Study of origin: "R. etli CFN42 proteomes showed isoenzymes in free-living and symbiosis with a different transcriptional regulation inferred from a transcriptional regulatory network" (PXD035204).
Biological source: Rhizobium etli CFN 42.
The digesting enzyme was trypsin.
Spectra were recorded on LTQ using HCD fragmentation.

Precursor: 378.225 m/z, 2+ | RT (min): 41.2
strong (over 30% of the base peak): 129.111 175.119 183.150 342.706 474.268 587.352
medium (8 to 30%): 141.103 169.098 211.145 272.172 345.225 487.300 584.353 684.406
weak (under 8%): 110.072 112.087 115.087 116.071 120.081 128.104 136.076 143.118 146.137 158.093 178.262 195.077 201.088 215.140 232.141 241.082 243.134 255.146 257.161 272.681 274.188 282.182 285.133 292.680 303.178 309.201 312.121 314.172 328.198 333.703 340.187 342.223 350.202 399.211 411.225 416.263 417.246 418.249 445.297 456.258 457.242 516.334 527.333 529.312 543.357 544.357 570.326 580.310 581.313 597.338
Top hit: APIEAVR - more likely than not, 80%; alternatively APLEAVR - less likely, 15%
The I/L forms fit the peaks equally well.
Measured neutral mass: 754.435 Da
Ions assigned (best match): 474.268 is y4 | 587.352 is y5 | 183.150 is int. PI-CO | 342.706 is y6++ | 175.119 is y1 | 141.103 is a2 | 345.225 is y3 | 169.098 is b2 | 684.406 is y6 | 211.145 is int. PI | 456.258 is y4-H2O | 158.093 is y1-NH3 | 257.161 is y2-NH3 | 274.188 is y2 | 411.225 is b4 | 314.172 is int. IEA | 340.187 is int. PIE | 243.134 is int. IE | 328.198 is y3-NH3 | 215.140 is int. IE-CO | 282.182 is b3 | 457.242 is y4-NH3 | 201.088 is int. EA | 570.326 is y5-NH3 | 333.703 is y6-H2O++ | 112.087 is immonium R-NH3